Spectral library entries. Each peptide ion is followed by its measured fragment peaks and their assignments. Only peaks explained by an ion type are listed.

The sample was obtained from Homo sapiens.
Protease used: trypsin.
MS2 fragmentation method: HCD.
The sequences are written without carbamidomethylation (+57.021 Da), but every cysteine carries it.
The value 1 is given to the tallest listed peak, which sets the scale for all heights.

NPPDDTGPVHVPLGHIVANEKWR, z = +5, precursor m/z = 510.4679
(110.072 0.436) "imm. H"
(184.108 0.256) "a2"
(209.140 0.109) "internal VH-CO"
(212.103 0.100) "b2"
(213.087 0.069) "internal PD"
(237.135 0.132) "internal VH"
(361.198 0.131) "y2"
(384.880 0.077) "y9 3+"
(402.212 0.084) "y6 2+"
(405.223 0.081) "internal PLGH"
(451.747 0.174) "y7 2+"
(468.247 0.218) "y21 5+"
(468.449 0.259) "y21 5+ iso1"
(468.650 0.157) "y21 5+ iso2"
(468.848 0.066) "y21 5+ iso3"
(473.935 0.315) "y12 3+"
(486.182 0.073) "internal PDDTG"
(487.659 0.289) "y22 5+"
(487.859 0.385) "y22 5+ iso1"
(488.060 0.200) "y22 5+ iso2"
(488.261 0.091) "y22 5+ iso3"
(489.294 0.091) "y3"
(506.957 0.082) "y13 3+"
(518.310 0.069) "internal PLGHI"
(552.642 0.164) "y14 3+"
(583.238 0.082) "internal PPDDTG"
(605.328 0.171) "y10 2+"
(637.023 0.090) "y17 3+"
(637.359 0.136) "y17 3+ iso1"
(661.830 0.127) "b13-NH3 2+"
(670.710 0.079) "y18 3+"
(709.047 0.068) "y19 3+"
(710.397 1.000) "y12 2+"
(732.378 0.111) "y5"
(747.392 0.139) "y20 3+"
(759.931 0.128) "y13 2+"
(803.417 0.301) "y6"
(902.484 0.366) "y7"
(1015.572 0.117) "y8"
Confidence: 0.99

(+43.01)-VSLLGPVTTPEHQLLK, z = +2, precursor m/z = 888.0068
(143.081 0.081) "b1"
(147.113 0.071) "y1"
(155.081 0.052) "internal GP"
(201.123 0.075) "internal SL"
(212.102 0.185) "b2-H2O"
(230.113 0.363) "b2"
(260.196 0.051) "y2"
(315.201 0.106) "a3"
(325.186 0.633) "b3-H2O"
(328.151 0.054) "internal TPE"
(343.197 0.660) "b3"
(355.197 0.051) "internal GPVT"
(456.282 0.222) "b4"
(513.302 0.086) "b5"
(631.859 0.220) "y11 2+"
(638.398 0.107) "y5"
(660.369 0.253) "y12 2+"
(716.907 0.150) "y13 2+"
(718.390 0.063) "internal PEHQLL"
(773.460 0.059) "y14 2+"
(816.965 0.070) "y15 2+"
(817.471 0.131) "y15 2+ iso1"
(864.491 0.456) "y7"
(965.538 0.272) "y8"
(1066.585 0.326) "y9"
(1165.647 0.066) "y10"
(1262.708 0.621) "y11"
(1301.718 0.064) "y12-H2O"
(1319.732 1.000) "y12"
(1432.815 0.214) "y13"
Confidence: 0.99